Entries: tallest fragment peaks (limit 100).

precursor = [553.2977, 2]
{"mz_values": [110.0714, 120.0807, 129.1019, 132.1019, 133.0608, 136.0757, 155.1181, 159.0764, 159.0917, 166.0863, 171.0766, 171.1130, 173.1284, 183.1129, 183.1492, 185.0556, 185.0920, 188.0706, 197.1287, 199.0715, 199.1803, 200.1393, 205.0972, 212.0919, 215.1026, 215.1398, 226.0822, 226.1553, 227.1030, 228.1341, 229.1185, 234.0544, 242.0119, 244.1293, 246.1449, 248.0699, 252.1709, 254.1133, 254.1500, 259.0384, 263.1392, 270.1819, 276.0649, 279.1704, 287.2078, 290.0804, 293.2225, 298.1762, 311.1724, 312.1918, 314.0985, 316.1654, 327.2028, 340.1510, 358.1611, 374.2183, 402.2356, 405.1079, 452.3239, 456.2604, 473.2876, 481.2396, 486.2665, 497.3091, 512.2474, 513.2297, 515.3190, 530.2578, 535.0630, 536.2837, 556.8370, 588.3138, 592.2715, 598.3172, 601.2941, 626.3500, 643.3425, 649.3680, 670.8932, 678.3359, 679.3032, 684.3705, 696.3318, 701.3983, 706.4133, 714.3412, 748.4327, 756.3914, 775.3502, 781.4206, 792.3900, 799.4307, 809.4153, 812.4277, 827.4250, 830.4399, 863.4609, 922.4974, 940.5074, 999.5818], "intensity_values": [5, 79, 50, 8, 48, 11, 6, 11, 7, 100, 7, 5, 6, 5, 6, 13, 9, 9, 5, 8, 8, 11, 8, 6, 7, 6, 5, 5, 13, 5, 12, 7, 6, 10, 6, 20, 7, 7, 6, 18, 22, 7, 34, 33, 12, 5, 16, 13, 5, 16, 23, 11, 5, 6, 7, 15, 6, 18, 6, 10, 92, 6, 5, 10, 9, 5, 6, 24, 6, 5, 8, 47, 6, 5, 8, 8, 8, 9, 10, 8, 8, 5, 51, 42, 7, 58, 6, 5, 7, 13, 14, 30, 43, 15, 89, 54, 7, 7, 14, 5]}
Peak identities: y1 +F at 166.0863; y2 +I at 279.1704; b2 +AK at 200.1393; b5 +ENS at 530.2578; b7 +PS at 714.3412; b8 +I at 827.4250; b9 +I at 940.5074; b2-NH3 at 183.1129; b3-H2O at 311.1724; b5-H2O at 512.2474; b5-NH3 at 513.2297; b7-H2O at 696.3318; b8-H2O at 809.4153; b9-H2O at 922.4974; a8 at 799.4307; int(PSI) at 298.1762; imm. F at 120.0807
Best hit: AKENSPSIIF
Chance of being right: 99%
Could also be: none
Elemental formula: C50H80N12O16; Calculated monoisotopic mass: 1104.5815 Da; Mass error: -0.6 ppm; Share of listed intensity explained: 36%; Protein: Probable 26S proteasome regulatory subunit 6B (rpt-3, P46502); Location: 250-259; Observed mass: 1104.581 Da

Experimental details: Biological source: Caenorhabditis elegans. Experimental condition: strain: syp-4::ha(ie29); gfp::cosa-1(meIs8); genotype: HA-tagged SYP-4, GFP-tagged COSA-1; material: meiotic nuclei from germline; time: young adult (48 hours after L1); medium: peptone-enriched nematode growth medium with E. coli OP50; treatment: bait: anti-HA antibody (SYP-4::HA); extract: anti-HA immunoprecipitation, in-gel digestion. Protease: chymotrypsin.